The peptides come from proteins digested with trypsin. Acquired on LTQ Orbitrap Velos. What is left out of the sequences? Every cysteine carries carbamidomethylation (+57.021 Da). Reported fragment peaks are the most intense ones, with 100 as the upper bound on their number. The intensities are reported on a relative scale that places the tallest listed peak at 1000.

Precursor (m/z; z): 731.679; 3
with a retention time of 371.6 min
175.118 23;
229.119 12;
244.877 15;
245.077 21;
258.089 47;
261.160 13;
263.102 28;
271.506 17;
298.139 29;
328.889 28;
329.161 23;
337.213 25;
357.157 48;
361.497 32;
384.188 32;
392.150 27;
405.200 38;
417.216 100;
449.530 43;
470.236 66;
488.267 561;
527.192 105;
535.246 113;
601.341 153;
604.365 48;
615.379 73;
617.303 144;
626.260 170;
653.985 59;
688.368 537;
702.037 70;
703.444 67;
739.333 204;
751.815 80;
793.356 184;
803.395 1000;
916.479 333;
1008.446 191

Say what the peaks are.
803.395 → y7
688.368 → y6
916.479 → y8
739.333 → b7
626.260 → b6
601.341 → y5
617.303 → int PCVLF
527.192 → b5
417.216 → y3
357.157 → int PCV
258.089 → int PC
263.102 → int FD
175.118 → y1
245.077 → int DE
261.160 → int LF
229.119 → int LD

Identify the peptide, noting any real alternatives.
[Gln->pyro-Glu]-QSAPCVLFFDELDSIANQR (0.99)